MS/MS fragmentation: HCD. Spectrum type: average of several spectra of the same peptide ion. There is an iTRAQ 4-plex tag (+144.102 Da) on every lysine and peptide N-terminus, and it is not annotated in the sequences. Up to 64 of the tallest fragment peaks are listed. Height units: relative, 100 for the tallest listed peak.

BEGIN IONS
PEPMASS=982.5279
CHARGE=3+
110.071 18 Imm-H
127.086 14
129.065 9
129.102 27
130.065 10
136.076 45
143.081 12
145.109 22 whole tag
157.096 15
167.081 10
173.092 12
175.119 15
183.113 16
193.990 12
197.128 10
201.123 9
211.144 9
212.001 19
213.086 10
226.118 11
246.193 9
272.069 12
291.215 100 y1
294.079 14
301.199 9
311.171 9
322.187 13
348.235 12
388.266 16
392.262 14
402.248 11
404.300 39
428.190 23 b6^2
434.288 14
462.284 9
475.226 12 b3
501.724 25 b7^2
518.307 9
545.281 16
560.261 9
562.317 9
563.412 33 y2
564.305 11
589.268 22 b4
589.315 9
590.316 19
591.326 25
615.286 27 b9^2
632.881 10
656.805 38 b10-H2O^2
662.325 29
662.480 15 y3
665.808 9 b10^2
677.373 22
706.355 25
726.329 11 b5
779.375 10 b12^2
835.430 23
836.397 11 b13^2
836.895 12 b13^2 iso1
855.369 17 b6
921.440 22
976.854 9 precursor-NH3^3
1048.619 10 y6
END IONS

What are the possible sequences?
SNENHEFLNTINNLIQEEVKK (prob. 0.99)

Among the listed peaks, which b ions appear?
b3, b4, b5, b6, b7, b9, b10, b12 and b13.

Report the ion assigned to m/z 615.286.
The m/z 615.286 peak is b9^2, meaning the first 9 residues (SNENHEFLN), charge 2+.

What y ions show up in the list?
y1, y2, y3 and y6.